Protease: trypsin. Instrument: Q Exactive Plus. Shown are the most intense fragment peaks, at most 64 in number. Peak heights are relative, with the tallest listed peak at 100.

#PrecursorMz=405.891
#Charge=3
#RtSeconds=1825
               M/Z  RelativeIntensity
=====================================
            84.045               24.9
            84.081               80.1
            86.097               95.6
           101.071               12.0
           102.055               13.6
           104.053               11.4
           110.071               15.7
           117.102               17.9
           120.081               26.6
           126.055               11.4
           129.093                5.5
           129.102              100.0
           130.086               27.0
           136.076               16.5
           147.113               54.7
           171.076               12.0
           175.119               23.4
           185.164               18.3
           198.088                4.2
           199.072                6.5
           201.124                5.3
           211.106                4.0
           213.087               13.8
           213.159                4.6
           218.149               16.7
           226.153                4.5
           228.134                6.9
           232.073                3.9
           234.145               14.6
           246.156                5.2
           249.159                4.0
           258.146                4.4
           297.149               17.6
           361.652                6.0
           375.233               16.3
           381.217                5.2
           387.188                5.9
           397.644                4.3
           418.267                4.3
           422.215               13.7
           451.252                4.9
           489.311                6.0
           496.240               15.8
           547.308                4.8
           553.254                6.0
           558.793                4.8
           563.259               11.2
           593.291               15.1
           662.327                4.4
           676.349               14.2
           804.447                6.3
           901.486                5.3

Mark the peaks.
* 84.045 = immonium E-18
* 84.081 = immonium K-17
* 86.097 = immonium L/I
* 101.071 = immonium Q
* 102.055 = immonium E
* 129.102 = y1-18
* 130.086 = y1-17
* 147.113 = y1
* 201.124 = y2-17
* 211.106 = b2-17
* 218.149 = y2
* 228.134 = b2
* 387.188 = internal-KEE
* 418.267 = y4
* 451.252 = y8^2
* 547.308 = y5
* 558.793 = y10^2
* 676.349 = y6
* 804.447 = y7
* 901.486 = y8

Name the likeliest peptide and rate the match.
VQSPKEESIAK
Confidence: almost certain

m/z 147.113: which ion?
The peak at m/z 147.113 comes from y1, that is, the last residue (K), charge 1+.

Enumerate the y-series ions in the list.
y1, y2, y4, y5, y6, y7, y8 and y10.

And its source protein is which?
Small ribosomal subunit protein uS2 (RPS2, Q4Z694), residues 6 to 16.